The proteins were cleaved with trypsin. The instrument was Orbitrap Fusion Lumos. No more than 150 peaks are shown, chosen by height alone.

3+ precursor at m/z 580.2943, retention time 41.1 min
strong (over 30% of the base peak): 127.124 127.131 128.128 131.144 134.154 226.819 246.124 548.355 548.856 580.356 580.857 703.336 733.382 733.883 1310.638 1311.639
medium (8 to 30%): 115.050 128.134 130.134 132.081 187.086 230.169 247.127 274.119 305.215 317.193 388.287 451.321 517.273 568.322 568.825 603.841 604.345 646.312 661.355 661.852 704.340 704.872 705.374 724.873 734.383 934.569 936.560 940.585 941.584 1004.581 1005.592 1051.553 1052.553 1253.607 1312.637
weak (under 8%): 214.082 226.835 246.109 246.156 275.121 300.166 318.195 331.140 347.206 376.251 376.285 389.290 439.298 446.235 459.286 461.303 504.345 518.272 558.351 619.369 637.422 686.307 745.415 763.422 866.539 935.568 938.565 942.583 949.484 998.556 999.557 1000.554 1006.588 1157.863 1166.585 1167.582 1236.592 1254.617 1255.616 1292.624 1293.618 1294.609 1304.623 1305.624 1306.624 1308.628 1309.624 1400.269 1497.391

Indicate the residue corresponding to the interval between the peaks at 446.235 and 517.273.
Difference 71.038, in line with alanine (A) (residue mass 71.037).

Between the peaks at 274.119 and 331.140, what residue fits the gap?
Gap of 57.021 observed, consistent with residue mass 57.021 for glycine (G).

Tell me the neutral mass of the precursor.
1737.861 Da, where the mass equals 3 times (m/z − 1.00728).

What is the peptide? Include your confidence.
- SWGSDAK(tmtpro)GEAEAAR | 0.99

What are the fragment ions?
y2 (246.16); y3 (317.19); y4 (446.24); y5 (517.27); y6 (646.31); y7 (703.34); y8++ (568.32); y9++ (603.84); y10++ (661.36); y11++ (704.87); y12++ (733.38); b2 (274.12); b3 (331.14); y3-NH3 (300.17); y7-NH3 (686.31); y12-NH3++ (724.87); a2 (246.12); int(DAK(tmtpro)) (619.37); whole tag (305.22); tag reporter (127.12); tag reporter (127.13); tag reporter (128.13); tag reporter (128.13); tag reporter (130.13); tag reporter (131.14); tag reporter (134.15); a2 iso1 (247.13); b2 iso1 (275.12); y3 iso1 (318.20); y5 iso1 (518.27); y8++ iso1 (568.83); y9++ iso1 (604.35); y10++ iso1 (661.85); y7 iso1 (704.34); y11++ iso1 (705.37); y12++ iso1 (733.88); y12++ iso2 (734.38)

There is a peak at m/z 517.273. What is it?
The peak at m/z 517.273 is assigned to y5, which represents the last 5 residues (AEAAR), charge 1+.

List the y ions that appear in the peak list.
y2, y3, y4, y5, y6, y7, y8, y9, y10, y11 and y12.